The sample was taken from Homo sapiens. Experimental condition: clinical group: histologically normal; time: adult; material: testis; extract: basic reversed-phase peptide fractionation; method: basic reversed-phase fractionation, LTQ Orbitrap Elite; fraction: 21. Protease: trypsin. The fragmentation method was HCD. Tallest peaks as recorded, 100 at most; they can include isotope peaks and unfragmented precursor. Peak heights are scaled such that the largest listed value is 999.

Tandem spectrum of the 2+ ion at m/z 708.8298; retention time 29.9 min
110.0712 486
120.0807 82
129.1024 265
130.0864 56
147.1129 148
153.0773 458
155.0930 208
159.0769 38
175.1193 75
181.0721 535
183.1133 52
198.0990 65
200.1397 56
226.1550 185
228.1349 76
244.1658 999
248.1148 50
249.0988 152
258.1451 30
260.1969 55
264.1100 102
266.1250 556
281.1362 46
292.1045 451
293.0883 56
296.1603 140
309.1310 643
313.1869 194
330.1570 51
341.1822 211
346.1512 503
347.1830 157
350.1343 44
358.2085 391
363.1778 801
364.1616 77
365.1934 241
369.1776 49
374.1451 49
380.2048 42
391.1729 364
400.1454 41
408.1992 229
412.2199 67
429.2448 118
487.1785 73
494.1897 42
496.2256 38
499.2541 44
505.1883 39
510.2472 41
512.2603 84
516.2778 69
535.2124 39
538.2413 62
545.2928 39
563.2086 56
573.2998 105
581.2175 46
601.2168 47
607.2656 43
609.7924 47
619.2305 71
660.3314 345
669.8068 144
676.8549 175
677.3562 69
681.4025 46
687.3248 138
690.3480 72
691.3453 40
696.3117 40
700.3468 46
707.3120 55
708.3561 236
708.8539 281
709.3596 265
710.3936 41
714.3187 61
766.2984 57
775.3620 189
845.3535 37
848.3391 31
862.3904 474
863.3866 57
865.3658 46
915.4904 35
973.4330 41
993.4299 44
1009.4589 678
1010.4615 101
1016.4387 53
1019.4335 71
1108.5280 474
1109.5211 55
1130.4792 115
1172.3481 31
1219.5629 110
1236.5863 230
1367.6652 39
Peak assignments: 147.11 is y1 | 244.17 is y2 | 358.21 is y3 | 429.24 is y4 | 516.28 is y5 | 573.30 is y6 | 660.33 is y7 | 775.36 is y8 | 862.39 is y9 | 1009.46 is y10 | 1108.53 is y11 | 1236.59 is y12 | 181.07 is b1 | 309.13 is b2 | 408.20 is b3 | 129.10 is y1-H2O | 130.09 is y1-NH3 | 226.16 is y2-H2O | 341.18 is y3-NH3 | 412.22 is y4-NH3 | 499.25 is y5-NH3 | 496.23 is y10-H2O++ | 1219.56 is y12-NH3 | 609.79 is y12-H2O++ | 292.10 is b2-NH3 | 391.17 is b3-NH3 | 538.24 is b4-NH3 | 153.08 is a1 | 281.14 is a2 | 380.20 is a3 | 159.08 is int(SA) | 200.14 is int(QV-CO) | 228.13 is int(QV) | 350.13 is int(FSD) | 110.07 is imm(H) | 120.08 is imm(F) | 863.39 is y9 iso1 | 1010.46 is y10 iso1
Putative peptide: [Carbamyl]-HQVFSDSGSANPK (99%)
Elemental formula: C59H89N19O22
Calculated mass: 1415.6430 Da
Protein match: Acrosomal protein KIAA1210 (KIAA1210, Q9ULL0)
Taxon: Homo sapiens
Measured neutral mass: 1415.645 Da